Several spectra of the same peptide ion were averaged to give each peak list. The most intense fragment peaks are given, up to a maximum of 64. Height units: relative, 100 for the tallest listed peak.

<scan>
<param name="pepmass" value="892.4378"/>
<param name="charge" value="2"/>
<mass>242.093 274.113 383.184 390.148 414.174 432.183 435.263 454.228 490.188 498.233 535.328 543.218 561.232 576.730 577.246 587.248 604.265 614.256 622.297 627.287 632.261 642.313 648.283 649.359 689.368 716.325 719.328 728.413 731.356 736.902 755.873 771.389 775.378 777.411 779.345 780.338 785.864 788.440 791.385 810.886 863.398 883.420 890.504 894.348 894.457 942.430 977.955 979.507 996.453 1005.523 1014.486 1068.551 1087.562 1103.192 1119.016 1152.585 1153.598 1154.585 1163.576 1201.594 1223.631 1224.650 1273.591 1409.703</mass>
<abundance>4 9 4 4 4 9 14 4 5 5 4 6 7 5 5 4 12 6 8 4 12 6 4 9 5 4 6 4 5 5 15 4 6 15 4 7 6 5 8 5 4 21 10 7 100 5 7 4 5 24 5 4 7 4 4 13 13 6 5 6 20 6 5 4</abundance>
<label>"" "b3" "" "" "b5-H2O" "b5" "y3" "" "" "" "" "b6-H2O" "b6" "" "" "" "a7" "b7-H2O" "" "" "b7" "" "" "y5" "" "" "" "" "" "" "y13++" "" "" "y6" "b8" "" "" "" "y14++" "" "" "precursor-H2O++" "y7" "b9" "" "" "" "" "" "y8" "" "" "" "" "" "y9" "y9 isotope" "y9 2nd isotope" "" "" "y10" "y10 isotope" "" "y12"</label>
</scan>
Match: MAATGEAFDLQDVFLR (0.99)
Mods: none | Calculated mass: 1782.8611 Da | Matched intensity: 46%

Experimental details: organism=Zea mays. Dissociation method: CID.